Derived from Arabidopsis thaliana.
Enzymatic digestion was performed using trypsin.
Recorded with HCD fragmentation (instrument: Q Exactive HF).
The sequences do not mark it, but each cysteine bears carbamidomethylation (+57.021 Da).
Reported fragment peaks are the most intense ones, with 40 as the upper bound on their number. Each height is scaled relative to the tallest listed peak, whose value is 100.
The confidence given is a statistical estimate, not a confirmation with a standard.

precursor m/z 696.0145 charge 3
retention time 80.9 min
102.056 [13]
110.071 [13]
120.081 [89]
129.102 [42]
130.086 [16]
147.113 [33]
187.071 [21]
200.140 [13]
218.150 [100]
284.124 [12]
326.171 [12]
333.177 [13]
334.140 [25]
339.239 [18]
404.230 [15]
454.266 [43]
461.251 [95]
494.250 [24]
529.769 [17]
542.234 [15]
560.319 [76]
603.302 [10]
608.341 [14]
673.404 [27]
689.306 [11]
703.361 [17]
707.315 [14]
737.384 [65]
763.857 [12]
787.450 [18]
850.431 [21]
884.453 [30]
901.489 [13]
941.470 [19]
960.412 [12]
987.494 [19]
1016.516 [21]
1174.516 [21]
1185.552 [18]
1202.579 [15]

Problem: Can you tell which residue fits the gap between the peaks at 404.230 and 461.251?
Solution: Observed difference: 57.021. Matching residue: glycine (G). Residue mass: 57.021.

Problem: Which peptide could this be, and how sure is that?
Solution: KPIDPGEFGEDNNLVGWAK, probability 0.99

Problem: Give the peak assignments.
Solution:
* 102.056 = imm. E
* 120.081 = imm. F
* 129.102 = y1-H2O
* 130.086 = y1-NH3
* 147.113 = y1
* 200.140 = y2-H2O
* 218.150 = y2
* 284.124 = int. PGE
* 326.171 = int. PID
* 339.239 = b3
* 404.230 = y3
* 454.266 = b4
* 461.251 = y4
* 560.319 = y5
* 608.341 = b6
* 673.404 = y6
* 707.315 = b13++
* 737.384 = b7
* 763.857 = b14++
* 787.450 = y7
* 884.453 = b8
* 901.489 = y8
* 941.470 = b9
* 1016.516 = y9
* 1185.552 = b11
* 1202.579 = y11
Another precursor seems to contribute: DAFAHFGDVVDAK (2+), giving b2 187.071, y3 333.177, b3 334.140, b5 542.234, b6 689.306, y7 703.361, y8 850.431, y9 987.494, b11 1174.516